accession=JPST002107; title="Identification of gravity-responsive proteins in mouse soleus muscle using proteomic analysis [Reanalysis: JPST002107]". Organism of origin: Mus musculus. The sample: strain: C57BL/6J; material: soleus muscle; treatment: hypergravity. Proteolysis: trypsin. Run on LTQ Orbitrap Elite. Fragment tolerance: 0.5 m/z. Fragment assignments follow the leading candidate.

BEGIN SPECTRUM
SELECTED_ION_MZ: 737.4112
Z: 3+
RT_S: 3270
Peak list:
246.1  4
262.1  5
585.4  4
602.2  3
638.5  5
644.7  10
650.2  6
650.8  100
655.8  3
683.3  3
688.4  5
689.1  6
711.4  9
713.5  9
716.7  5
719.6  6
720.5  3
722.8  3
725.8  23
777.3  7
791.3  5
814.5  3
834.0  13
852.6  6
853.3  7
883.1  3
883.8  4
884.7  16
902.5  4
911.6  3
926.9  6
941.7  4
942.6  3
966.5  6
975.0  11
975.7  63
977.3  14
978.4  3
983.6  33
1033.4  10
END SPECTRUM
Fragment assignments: 246.1 = y2; 262.1 = b2; 585.4 = y5; 650.8 = y18 3+; 713.5 = y6; 834.0 = y15 2+; 883.1 = y16 2+; 975.0 = y18 2+
First choice: FNPSVLKDSALSTHKPIEVK
Probability correct: 90%
Other candidates: none
Mods: none | Molecular formula: C100H164N26O30 | Error: +0.5 ppm | Matched intensity: 34% | Observed mass: 2209.212 Da | Stretches of unproven order: F1-N2, P3-S4, L6-H14, P16-E18, V19-K20